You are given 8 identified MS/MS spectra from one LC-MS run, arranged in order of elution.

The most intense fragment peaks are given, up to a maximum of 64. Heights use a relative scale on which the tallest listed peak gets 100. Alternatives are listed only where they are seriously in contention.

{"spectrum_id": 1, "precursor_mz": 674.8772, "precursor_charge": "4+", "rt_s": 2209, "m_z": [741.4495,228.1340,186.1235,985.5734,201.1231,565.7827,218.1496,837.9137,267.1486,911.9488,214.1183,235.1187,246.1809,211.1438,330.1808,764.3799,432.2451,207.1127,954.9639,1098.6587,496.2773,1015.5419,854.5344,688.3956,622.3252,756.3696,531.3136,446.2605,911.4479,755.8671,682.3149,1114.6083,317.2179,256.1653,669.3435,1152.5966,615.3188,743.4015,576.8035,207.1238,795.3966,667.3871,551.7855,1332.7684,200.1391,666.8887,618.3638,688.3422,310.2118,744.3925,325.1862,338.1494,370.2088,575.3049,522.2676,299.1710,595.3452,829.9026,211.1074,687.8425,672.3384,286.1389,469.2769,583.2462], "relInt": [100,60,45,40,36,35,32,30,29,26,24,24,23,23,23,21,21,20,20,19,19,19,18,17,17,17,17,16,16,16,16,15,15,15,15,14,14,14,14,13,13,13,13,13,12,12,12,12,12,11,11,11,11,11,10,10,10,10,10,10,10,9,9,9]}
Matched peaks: 246.1809 = y2+ +VK; 432.2451 = y4+ +GE; 531.3136 = y5+ +V; 741.4495 = y7+ +PL; 854.5344 = y8+ +I; 985.5734 = y9+ +M; 1098.6587 = y10+ +I; 618.3638 = y11++ +H; 1332.7684 = y12+ +P; 666.8887 = y12++; 1114.6083 = y21++; 743.4015 = y21+++; 256.1653 = b3+ +AAL; 370.2088 = b4+ +N; 469.2769 = b5+ +V; 286.1389 = int(VGE); 299.1710 = int(ALN); 310.2118 = int(PLV); 496.2773 = int(PLVGE); 595.3452 = int(PLVGEV); 667.3871 = y12++ isotope
Shortlist:
1) AALNVSAETGHVITPHIMIPLVGEVK | 0.90
Monoisotopic mass: 2695.4731 Da | Stretches of unproven order: A1-L3, S6-T14, P20-L21, G23-E24, V25-K26

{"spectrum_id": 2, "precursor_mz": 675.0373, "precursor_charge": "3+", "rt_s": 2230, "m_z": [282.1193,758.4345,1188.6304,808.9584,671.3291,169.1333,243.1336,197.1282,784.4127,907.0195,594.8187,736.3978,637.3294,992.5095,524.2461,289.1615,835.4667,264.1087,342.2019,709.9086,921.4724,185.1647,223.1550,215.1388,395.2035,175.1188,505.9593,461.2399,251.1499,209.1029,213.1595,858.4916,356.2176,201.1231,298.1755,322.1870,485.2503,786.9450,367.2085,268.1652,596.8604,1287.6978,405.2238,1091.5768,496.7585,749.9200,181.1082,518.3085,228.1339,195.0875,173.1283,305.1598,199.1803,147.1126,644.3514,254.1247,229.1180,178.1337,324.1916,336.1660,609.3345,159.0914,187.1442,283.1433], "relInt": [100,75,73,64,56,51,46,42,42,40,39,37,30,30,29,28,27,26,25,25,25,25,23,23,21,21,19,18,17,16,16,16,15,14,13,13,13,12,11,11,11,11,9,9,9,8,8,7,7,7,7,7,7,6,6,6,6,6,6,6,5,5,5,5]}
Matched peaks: 175.1188 = y1+ +R; 322.1870 = y2+ +F; 485.2503 = y3+ +Y; 671.3291 = y4+ +W; 336.1660 = y4++; 784.4127 = y5+ +I; 921.4724 = y6+ +H; 461.2399 = y6++; 992.5095 = y7+ +A; 496.7585 = y7++; 1091.5768 = y8+ +V; 1188.6304 = y9+ +P; 594.8187 = y9++; 1287.6978 = y10+ +V; 644.3514 = y10++; 282.1193 = b3+ +SGH; 395.2035 = b4+ +I; 524.2461 = b5+ +E; 637.3294 = b6+ +L; 736.3978 = b7+ +V; 835.4667 = b8+ +V; 305.1598 = y2-NH3+; 264.1087 = b3-H2O+; 254.1247 = a3+; 367.2085 = a4+; 609.3345 = a6+; 169.1333 = int(VP-CO); 181.1082 = int(AH-CO); 185.1647 = int(LV-CO); 195.0875 = int(GH); 197.1282 = int(VP); 209.1029 = int(AH); 213.1595 = int(LV); 215.1388 = int(IE-CO); 223.1550 = int(HI-CO); 243.1336 = int(IE); 251.1499 = int(HI); 268.1652 = int(PVA); 324.1916 = int(ELV-H2O); 342.2019 = int(ELV); 356.2176 = int(IEL); 405.2238 = int(PVAH); 518.3085 = int(PVAHI); 159.0914 = imm. W
Shortlist:
1) SGHIELVVPVAHIWYFR | 0.99
Monoisotopic mass: 2022.0840 Da | Stretches of unproven order: S1-H3

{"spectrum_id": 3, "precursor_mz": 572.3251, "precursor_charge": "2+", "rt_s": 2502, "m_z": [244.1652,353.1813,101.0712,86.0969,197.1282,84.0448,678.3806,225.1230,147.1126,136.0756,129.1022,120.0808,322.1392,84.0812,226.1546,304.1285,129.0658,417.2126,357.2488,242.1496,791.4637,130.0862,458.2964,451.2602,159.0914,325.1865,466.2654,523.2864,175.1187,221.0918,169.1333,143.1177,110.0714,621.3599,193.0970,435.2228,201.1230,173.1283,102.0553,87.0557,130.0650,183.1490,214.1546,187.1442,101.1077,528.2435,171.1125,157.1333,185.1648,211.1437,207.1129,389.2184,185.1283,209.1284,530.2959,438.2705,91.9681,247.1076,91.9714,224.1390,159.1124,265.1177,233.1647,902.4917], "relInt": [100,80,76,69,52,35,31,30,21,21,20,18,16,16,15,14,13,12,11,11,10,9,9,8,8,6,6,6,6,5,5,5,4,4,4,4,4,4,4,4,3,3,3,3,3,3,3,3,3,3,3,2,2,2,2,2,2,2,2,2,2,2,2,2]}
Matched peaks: 147.1126 = y1+ +K; 244.1652 = y2+ +P; 357.2488 = y3+ +L; 458.2964 = y4+ +T; 621.3599 = y5+ +Y; 678.3806 = y6+ +G; 791.4637 = y7+ +L; 225.1230 = b2+ +(pyro)-QI; 353.1813 = b3+ +Q; 466.2654 = b4+ +L; 523.2864 = b5+ +G; 129.1022 = y1-H2O+; 130.0862 = y1-NH3+; 226.1546 = y2-H2O+; 902.4917 = y8-NH3+; 451.2602 = y8-H2O++; 207.1129 = b2-H2O+; 84.0448 = a1+; 197.1282 = a2+; 325.1865 = a3+; 438.2705 = a4+; 143.1177 = int(LG-CO); 171.1125 = int(LG); 183.1490 = int(LP-CO); 193.0970 = int(GY-CO); 211.1437 = int(LP); 214.1546 = int(IQ-CO); 221.0918 = int(GY); 242.1496 = int(IQ); 247.1076 = int(YT-H2O); 265.1177 = int(YT); 304.1285 = int(GYT-H2O); 322.1392 = int(GYT); 435.2228 = int(LGYT); 84.0812 = imm. K-NH3; 86.0969 = imm. L/I; 101.0712 = imm. Q; 101.1077 = imm. K; 136.0756 = imm. Y
Shortlist:
1) (pyro)-QIQLGYTLPK | 0.99
Monoisotopic mass: 1142.6336 Da | Stretches of unproven order: Q1-I2

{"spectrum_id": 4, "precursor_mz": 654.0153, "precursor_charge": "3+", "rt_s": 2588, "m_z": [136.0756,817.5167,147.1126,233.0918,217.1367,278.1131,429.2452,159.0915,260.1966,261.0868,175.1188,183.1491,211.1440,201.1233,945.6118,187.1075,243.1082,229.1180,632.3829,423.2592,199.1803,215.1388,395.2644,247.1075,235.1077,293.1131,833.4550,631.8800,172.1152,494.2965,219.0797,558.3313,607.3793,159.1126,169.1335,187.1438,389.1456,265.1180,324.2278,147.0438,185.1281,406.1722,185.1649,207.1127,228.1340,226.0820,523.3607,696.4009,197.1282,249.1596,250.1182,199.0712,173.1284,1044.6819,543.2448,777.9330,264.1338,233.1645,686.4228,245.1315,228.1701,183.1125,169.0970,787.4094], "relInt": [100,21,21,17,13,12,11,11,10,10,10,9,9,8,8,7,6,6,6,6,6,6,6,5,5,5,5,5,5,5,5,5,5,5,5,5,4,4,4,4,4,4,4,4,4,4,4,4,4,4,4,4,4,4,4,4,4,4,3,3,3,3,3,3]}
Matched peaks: 147.1126 = y1+ +K; 260.1966 = y2+ +L; 423.2592 = y3+ +Y; 494.2965 = y4+ +A; 607.3793 = y5+ +L; 817.5167 = y7+ +PL; 945.6118 = y8+ +K; 1044.6819 = y9+ +V; 631.8800 = y11++ +SM; 696.4009 = y12++ +E; 777.9330 = y13++ +Y; 278.1131 = b2+ +YN; 406.1722 = b3+ +Q; 833.4550 = y14-NH3++; 261.0868 = b2-NH3+; 389.1456 = b3-NH3+; 250.1182 = a2+; 183.1491 = int(PL-CO); 185.1281 = int(LA); 207.1127 = int(AY-CO); 211.1440 = int(PL); 219.0797 = int(SM); 228.1701 = int(VK); 235.1077 = int(AY); 243.1082 = int(NQ); 265.1180 = int(YE-CO); 293.1131 = int(YE); 324.2278 = int(PLL); 395.2644 = int(PLLA); 558.3313 = int(PLLAY); 136.0756 = imm. Y; 632.3829 = y11++ isotope
Shortlist:
1) YNQYESMVKPLLAYLK | 0.99
Monoisotopic mass: 1959.0176 Da | Stretches of unproven order: Y1-N2, S6-M7, P10-L11

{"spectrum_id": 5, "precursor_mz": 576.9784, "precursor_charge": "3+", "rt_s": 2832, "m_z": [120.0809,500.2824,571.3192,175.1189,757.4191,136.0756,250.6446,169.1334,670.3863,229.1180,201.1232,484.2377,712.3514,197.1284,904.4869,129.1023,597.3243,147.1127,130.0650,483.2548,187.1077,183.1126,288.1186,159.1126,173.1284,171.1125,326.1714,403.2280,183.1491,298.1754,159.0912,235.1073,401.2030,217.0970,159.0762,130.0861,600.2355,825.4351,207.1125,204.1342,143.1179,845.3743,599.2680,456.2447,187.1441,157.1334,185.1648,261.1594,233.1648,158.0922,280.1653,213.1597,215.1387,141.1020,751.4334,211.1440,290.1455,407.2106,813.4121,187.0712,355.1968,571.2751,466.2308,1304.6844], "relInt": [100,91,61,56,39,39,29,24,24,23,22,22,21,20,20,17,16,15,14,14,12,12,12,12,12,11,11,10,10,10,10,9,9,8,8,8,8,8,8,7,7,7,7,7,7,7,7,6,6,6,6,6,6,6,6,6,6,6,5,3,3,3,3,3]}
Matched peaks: 175.1189 = y1+ +R; 290.1455 = y2+ +D; 403.2280 = y3+ +L; 500.2824 = y4+ +P; 250.6446 = y4++; 571.3192 = y5+ +A; 670.3863 = y6+ +V; 757.4191 = y7+ +S; 904.4869 = y8+ +F; 1304.6844 = y12+; 229.1180 = b2+ +ID; 326.1714 = b3+ +P; 712.3514 = b7+; 825.4351 = b8+ +I; 158.0922 = y1-NH3+; 483.2548 = y4-NH3+; 201.1232 = a2+; 298.1754 = a3+; 143.1179 = int(VA-CO); 159.0762 = int(TG); 159.1126 = int(SV-CO); 169.1334 = int(PV-CO); 171.1125 = int(VA); 183.1491 = int(PL-CO); 187.0712 = int(GE); 187.1077 = int(SV); 197.1284 = int(PV); 207.1125 = int(FS-CO); 211.1440 = int(PL); 217.0970 = int(FS-H2O); 233.1648 = int(IF-CO); 235.1073 = int(FS); 261.1594 = int(IF); 288.1186 = int(TGE); 355.1968 = int(PVTG); 401.2030 = int(TGEI); 484.2377 = int(PVTGE); 597.3243 = int(PVTGEI); 120.0809 = imm. F
Shortlist:
1) IDPVTGEIFSVAPLDR | 0.99
Monoisotopic mass: 1727.9094 Da | Stretches of unproven order: I1-D2, T5-E7

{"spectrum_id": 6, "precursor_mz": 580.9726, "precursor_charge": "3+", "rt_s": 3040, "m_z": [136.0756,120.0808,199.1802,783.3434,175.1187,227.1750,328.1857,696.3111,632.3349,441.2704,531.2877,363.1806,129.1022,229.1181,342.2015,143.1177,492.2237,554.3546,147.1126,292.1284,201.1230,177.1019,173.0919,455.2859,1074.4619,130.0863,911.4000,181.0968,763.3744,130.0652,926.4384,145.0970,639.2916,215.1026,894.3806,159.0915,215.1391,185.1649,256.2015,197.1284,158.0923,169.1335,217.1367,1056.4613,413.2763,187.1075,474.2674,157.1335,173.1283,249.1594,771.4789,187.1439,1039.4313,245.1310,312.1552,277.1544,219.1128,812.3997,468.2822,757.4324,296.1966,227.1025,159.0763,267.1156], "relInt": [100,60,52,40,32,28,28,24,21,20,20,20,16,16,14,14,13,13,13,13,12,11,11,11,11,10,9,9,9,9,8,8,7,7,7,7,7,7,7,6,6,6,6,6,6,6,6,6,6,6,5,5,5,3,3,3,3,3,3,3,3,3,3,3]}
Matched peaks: 175.1187 = y1+ +R; 363.1806 = y3+ +GM; 492.2237 = y4+ +E; 639.2916 = y5+ +F; 696.3111 = y6+ +G; 783.3434 = y7+ +S; 911.4000 = y8+ +Q; 1074.4619 = y9+ +Y; 227.1750 = b2+ +LI; 441.2704 = b4+ +VD; 554.3546 = b5+ +L; 158.0923 = y1-NH3+; 894.3806 = y8-NH3+; 1056.4613 = y9-H2O+; 199.1802 = a2+; 413.2763 = a4+; 187.1075 = int(VD-CO); 201.1230 = int(DL-CO); 215.1026 = int(VD); 229.1181 = int(DL); 249.1594 = int(IY-CO); 277.1544 = int(IY); 292.1284 = int(YQ); 328.1857 = int(IVD); 342.2015 = int(DLI); 120.0808 = imm. F; 136.0756 = imm. Y
Shortlist:
1) LIVDLIYQSGFEGMR | 0.99
Monoisotopic mass: 1739.8916 Da | Stretches of unproven order: V3-D4, G13-M14

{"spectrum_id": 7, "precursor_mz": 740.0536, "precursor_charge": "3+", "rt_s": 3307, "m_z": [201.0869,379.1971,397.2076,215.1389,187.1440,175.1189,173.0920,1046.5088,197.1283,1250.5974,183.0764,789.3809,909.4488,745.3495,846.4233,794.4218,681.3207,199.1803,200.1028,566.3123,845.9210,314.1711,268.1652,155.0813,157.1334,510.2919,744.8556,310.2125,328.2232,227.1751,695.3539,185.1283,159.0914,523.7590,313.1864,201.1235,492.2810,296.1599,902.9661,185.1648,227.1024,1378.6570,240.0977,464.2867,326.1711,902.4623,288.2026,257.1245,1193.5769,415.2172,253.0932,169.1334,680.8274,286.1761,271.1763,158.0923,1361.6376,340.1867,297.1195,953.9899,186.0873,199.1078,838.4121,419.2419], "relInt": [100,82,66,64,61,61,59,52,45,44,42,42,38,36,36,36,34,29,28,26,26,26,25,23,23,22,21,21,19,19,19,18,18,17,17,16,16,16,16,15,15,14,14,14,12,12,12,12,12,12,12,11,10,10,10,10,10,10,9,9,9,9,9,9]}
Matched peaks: 175.1189 = y1+ +R; 288.2026 = y2+ +L; 419.2419 = y3+ +M; 566.3123 = y4+ +F; 695.3539 = y5+ +E; 794.4218 = y6+ +V; 909.4488 = y7+ +D; 1046.5088 = y8+ +H; 523.7590 = y8++; 1193.5769 = y9+ +F; 1250.5974 = y10+ +G; 1378.6570 = y11+ +Q; 789.3809 = y13++ +AQ; 845.9210 = y14++ +L; 902.4623 = y15++ +L; 201.0869 = b2+ +EA; 314.1711 = b3+ +L; 415.2172 = b4+ +T; 158.0923 = y1-NH3+; 271.1763 = y2-NH3+; 1361.6376 = y11-NH3+; 680.8274 = y11-H2O++; 681.3207 = y11-NH3++; 744.8556 = y12-H2O++; 745.3495 = y12-NH3++; 183.0764 = b2-H2O+; 296.1599 = b3-H2O+; 397.2076 = b4-H2O+; 510.2919 = b5-H2O+; 173.0920 = a2+; 286.1761 = a3+; 157.1334 = int(AL-CO); 185.1283 = int(AL); 186.0873 = int(QG); 187.1440 = int(LT-CO); 197.1283 = int(LT-H2O); 199.1803 = int(LL-CO); 200.1028 = int(AQ); 215.1389 = int(LT); 227.1751 = int(LL); 253.0932 = int(HD); 257.1245 = int(QQ); 310.2125 = int(LTL-H2O); 313.1864 = int(LAQ); 328.2232 = int(LTL); 846.4233 = y14++ isotope; 902.9661 = y15++ isotope
Shortlist:
1) EALTLLAQQGFHDVEFMLR | 0.99
Monoisotopic mass: 2217.1252 Da | Stretches of unproven order: E1-A2, A7-Q8

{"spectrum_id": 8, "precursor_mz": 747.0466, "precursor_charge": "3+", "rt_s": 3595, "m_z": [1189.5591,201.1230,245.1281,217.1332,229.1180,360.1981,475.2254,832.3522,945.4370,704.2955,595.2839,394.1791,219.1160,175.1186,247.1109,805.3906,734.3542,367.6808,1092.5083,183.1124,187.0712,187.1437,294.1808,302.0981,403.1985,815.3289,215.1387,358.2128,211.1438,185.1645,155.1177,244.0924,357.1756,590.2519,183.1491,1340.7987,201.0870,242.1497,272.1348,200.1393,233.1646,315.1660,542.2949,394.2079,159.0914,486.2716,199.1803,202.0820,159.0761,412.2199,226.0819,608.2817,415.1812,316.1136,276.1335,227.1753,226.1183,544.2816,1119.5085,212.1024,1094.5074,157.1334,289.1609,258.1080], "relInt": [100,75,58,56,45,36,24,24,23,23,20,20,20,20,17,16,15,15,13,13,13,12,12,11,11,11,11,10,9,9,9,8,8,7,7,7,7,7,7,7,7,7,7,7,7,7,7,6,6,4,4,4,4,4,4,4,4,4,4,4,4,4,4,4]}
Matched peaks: 175.1186 = y1+ +R; 289.1609 = y2+ +N; 360.1981 = y3+ +A; 475.2254 = y4+ +D; 590.2519 = y5+ +D; 704.2955 = y6+ +N; 832.3522 = y7+ +Q; 945.4370 = y8+ +L; 1092.5083 = y9+ +F; 1189.5591 = y10+ +P; 595.2839 = y10++; 247.1109 = b2+ +M(ox)V; 394.1791 = b3+ +F; 272.1348 = y2-NH3+; 815.3289 = y7-NH3+; 183.1124 = b2-CH4SO+; 734.3542 = b7-H2O+; 805.3906 = b8-H2O+; 219.1160 = a2+; 159.0761 = int(DA-CO); 183.1491 = int(IP-CO); 187.0712 = int(DA); 199.1803 = int(LI-CO); 211.1438 = int(IP); 217.1332 = int(PF-CO); 227.1753 = int(LI); 242.1497 = int(LQ); 245.1281 = int(PF); 302.0981 = int(DDA); 358.2128 = int(IPF); 486.2716 = int(PFLQ)
Shortlist:
1) M(ox)VFSVATALIPFLQNDDANR with an M+1 precursor | 0.90
Monoisotopic mass: 2237.1151 Da | Stretches of unproven order: M1-V2, S4-I10

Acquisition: enzyme=trypsin. The mass spectrometer used was Q Exactive, with HCD as the fragmentation method.